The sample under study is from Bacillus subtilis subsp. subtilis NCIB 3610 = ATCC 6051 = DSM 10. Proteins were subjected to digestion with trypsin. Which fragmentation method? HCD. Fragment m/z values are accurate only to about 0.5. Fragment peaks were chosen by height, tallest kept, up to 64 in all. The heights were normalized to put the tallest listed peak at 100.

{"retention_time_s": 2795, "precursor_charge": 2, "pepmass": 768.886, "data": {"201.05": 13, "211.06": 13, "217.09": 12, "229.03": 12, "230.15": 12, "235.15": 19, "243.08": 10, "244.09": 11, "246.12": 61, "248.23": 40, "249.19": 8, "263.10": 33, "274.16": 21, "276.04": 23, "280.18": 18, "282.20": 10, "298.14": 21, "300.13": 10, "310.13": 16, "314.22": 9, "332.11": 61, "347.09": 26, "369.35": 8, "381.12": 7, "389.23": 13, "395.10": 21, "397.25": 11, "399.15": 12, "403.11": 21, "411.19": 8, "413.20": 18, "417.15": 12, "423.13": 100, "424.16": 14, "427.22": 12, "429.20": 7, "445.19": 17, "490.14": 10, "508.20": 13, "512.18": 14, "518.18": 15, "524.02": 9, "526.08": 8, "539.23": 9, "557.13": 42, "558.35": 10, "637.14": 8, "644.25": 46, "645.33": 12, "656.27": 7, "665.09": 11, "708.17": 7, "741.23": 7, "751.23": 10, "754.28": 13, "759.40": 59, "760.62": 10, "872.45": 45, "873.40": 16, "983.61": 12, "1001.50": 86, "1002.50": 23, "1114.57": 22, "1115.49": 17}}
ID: FDC[+57.0215]IEIDSPLVTK
ID confidence: very high, 99%
PTMs: carbamidomethylation on C3; Chemical formula: C68H109N15O23S; Cleavages seen: 9 of 12; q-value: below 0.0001; Order not fixed by the main ion series: F1-D2, P9-L10, T12-K13
What each peak is:
ion	m/z
b3	423.13
y9	1001.50
y7	759.40
y6	644.25
y8	872.45
y5	557.13
y2	248.23
b2	263.10
y3	347.09
y9 isotope	1002.50
y10	1114.57
a3	395.10
a2	235.15
y10 isotope	1115.49
y8 isotope	873.40
b4-H2O	518.18
b3 isotope	424.16
a4	508.20
y6 isotope	645.33
b5	665.09
a5	637.14
y7-H2O	741.23